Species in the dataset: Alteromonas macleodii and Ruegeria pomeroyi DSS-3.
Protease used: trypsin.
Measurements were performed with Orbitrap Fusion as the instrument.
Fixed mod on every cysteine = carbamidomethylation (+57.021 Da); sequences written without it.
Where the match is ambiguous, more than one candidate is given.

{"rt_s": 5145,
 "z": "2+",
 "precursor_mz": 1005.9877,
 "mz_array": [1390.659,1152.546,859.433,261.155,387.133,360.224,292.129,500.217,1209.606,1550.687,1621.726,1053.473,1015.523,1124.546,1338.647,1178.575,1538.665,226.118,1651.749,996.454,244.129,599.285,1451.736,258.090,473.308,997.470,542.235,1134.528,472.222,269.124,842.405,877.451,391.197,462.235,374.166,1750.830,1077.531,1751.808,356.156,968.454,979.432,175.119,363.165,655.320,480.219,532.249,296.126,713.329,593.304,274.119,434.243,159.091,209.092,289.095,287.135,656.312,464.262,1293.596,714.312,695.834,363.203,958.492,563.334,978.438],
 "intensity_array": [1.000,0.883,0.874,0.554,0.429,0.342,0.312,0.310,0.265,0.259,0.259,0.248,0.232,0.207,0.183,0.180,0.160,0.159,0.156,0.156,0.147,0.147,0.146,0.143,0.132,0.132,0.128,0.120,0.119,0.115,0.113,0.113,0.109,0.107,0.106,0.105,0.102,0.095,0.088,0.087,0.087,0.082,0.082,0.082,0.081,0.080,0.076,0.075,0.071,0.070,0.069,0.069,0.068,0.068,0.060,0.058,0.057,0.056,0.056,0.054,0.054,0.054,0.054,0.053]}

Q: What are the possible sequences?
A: GTQSWLEGHGVPCEIVNK (confidence 0.99)

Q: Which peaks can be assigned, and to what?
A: 1152.546 is b11+; 859.433 is y7+; 261.155 is y2+; 387.133 is internal PCE; 360.224 is y3+; 500.217 is internal PCEI; 1209.606 is y11+; 1053.473 is b10+; 1015.523 is y9+; 1124.546 is a11+; 1338.647 is y12+; 1538.665 is b14+; 1651.749 is b15+; 996.454 is b9+; 244.129 is y2-NH3+; 599.285 is internal PCEIV; 1451.736 is y13+; 258.090 is internal PC; 473.308 is y4+; 997.470 is precursor-NH3++; 542.235 is b5-H2O+; 1134.528 is b11-H2O+; 269.124 is b3-H2O+; 842.405 is y7-NH3+; 374.166 is b4+; 1750.830 is b16+; 356.156 is b4-H2O+; 968.454 is a9+; 979.432 is b9-NH3+; 655.320 is b6-H2O+; 713.329 is internal PCEIVN; 274.119 is internal SW; 159.091 is immonium W; 287.135 is b3+; 978.438 is b9-H2O+
Probably mixed in: GAYVACPDTAEANEVFAAR/2 at m/z 1006.46, with 175.119 is y1+; 292.129 is b3+; 391.197 is b4+; 462.235 is b5+; 464.262 is y4+; 563.334 is y5+; 877.451 is y8+; 1077.531 is y10+; 1178.575 is y11+; 1390.659 is y13+; 1550.687 is y14+; 1621.726 is y15+